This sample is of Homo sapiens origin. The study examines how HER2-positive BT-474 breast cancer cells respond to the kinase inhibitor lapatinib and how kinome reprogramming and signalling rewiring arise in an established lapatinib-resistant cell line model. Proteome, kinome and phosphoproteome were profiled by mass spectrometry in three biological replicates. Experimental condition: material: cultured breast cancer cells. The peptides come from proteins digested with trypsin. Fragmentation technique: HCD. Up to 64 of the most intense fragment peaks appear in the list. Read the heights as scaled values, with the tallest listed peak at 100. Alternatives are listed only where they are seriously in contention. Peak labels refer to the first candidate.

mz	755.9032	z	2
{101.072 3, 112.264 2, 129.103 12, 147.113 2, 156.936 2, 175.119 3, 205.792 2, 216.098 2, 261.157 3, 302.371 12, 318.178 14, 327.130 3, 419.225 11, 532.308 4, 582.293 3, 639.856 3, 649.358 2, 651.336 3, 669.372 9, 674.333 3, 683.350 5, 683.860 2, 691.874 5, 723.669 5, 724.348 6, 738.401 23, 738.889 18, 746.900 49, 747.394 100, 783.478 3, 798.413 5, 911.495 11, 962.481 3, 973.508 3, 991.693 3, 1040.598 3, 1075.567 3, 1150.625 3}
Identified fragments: p-NH3++ at 747.394, p-H2O++ at 746.900, y3 at 318.178, y1-H2O at 129.103, y4 at 419.225, y8 at 911.495, y6 at 669.372, y12++ at 691.874, y7 at 798.413, y5 at 532.308, b3-NH3 at 327.130, b12-NH3++ at 674.333, a1 at 101.072, y10-NH3 at 1150.625, b8-NH3 at 962.481, y2 at 261.157, y1 at 147.113, b2 at 216.098
Candidate sequences: {"QSQQKLEHLTGNK": "99%"}
Modifications: none; Calculated mass: 1509.7900 Da; Precursor error: +1.3 ppm; Backbone bonds with an ion: 10 of 12; Source protein: Rho-associated protein kinase 1 (ROCK1, Q13464); Location: 750-762; Taxon: Homo sapiens; Neutral mass: 1509.792 Da; Stretches of unproven order: Q3-K5